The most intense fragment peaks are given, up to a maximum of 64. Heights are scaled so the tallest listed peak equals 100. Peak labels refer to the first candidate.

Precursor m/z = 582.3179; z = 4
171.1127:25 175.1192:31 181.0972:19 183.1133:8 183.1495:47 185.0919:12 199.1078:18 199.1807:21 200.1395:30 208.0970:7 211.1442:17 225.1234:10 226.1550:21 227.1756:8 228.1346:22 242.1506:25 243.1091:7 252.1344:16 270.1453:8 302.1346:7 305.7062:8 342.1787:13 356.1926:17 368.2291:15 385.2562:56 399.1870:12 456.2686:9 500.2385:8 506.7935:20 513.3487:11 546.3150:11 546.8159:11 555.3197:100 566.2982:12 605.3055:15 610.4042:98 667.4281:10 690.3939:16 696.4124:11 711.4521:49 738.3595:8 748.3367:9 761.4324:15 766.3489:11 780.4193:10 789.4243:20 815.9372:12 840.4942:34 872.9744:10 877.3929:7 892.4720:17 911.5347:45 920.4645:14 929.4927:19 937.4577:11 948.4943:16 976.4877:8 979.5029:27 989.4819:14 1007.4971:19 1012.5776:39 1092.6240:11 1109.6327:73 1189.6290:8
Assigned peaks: -
Possible sequences: unidentified

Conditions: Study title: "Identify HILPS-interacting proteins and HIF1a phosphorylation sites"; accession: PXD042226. This sample is of Homo sapiens origin. Experimental condition: material: in vitro kinase reaction (recombinant GST-HIF1a); treatment: kinase: PLK1 K82R (kinase-dead control). The enzyme used for digestion was trypsin. Setup: Q Exactive, HCD.